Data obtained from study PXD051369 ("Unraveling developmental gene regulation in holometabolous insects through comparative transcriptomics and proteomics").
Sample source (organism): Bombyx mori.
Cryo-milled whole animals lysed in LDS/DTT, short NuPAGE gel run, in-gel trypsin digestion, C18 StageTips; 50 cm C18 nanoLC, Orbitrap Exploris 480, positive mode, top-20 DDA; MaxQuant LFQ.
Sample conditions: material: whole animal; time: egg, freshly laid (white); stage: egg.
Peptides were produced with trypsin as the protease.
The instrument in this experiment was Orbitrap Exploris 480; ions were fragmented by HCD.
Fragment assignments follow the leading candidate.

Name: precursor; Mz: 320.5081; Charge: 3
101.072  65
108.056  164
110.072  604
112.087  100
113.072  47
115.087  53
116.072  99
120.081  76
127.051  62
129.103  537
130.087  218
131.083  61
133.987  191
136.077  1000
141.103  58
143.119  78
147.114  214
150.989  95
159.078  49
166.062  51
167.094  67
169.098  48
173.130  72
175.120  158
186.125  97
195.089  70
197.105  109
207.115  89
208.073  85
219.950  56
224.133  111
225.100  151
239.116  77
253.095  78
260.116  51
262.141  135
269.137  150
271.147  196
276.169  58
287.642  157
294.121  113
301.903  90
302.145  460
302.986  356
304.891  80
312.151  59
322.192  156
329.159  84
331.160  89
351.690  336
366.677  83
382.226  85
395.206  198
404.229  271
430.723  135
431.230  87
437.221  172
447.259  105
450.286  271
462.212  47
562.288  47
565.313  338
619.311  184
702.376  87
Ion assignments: 147.11 -> y1, 450.29 -> y3, 565.31 -> y4, 702.38 -> y5, 351.69 -> y5++, 430.72 -> y7++, 395.21 -> b4, 329.16 -> b6++, 129.10 -> y1-H2O, 130.09 -> y1-NH3, 143.12 -> a2, 110.07 -> imm(H), 112.09 -> imm(R-NH3), 120.08 -> imm(F)
Candidate: VASHDFRK
Certainty: 99%
Chemical formula: C42H66N14O12 | Error: +4.2 ppm | Backbone bonds with an ion: 6 of 7 | Protein: Egg-specific protein (693022, Q17219) | Location: 458-465 | Protein's organism: Bombyx mori | Cleavage: one end was not made by the enzyme | Residues the ladder does not order: A2-S3